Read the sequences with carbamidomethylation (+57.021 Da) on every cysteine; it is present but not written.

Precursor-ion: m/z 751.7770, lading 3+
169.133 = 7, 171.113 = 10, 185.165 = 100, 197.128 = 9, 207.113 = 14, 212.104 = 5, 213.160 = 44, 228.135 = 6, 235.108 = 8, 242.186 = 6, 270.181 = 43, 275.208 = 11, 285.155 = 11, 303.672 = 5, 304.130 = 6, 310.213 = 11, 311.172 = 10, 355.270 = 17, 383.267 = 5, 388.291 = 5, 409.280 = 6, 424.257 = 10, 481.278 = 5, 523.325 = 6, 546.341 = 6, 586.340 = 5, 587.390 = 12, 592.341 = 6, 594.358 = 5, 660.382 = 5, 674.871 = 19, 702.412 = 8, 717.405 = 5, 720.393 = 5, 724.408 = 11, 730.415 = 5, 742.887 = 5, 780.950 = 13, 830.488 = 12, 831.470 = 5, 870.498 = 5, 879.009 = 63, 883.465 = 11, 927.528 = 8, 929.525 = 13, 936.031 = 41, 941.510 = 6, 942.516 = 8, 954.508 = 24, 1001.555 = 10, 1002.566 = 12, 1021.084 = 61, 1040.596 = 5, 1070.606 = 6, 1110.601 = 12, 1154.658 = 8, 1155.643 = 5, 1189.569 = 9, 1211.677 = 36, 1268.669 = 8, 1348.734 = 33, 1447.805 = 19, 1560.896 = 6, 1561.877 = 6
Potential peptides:
  LVGINPVIVHGGGPQIDQALKK, very high
Molecular formula: C102H173N29O28
Monoisotopic mass: 2252.3005 Da
Error: +3.9 ppm
Share of listed intensity explained: 75%
Cleavages seen: 15 of 21
What each peak is:
- 169.13: int. PV-CO
- 171.11: int. GI
- 185.17: a2
- 197.13: int. PV
- 212.10: int. NP
- 213.16: b2
- 228.14: int. IN
- 242.19: a3
- 270.18: b3
- 275.21: y2
- 285.16: int. GIN
- 310.21: int. PVI
- 311.17: int. NPV
- 355.27: a4
- 383.27: b4
- 388.29: y3
- 409.28: int. PVIV
- 424.26: int. INPV
- 546.34: int. PVIVH
- 587.39: y5
- 594.36: b6
- 674.87: y13^2
- 702.41: y6
- 724.41: y14^2
- 780.95: y15^2
- 830.49: y16^2
- 870.50: y17-NH3^2
- 879.01: y17^2
- 936.03: y18^2
- 1021.08: y20^2
- 1070.61: y21^2
- 1154.66: y11
- 1211.68: y12
- 1348.73: y13
- 1447.81: y14
- 1560.90: y15

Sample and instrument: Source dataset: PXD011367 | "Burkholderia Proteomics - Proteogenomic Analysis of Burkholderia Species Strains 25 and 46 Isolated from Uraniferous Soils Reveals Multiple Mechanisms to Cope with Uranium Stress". Species of origin: Burkholderia sp. H5.7(2011). The protease here was trypsin. Mass spectrometer: Q Exactive.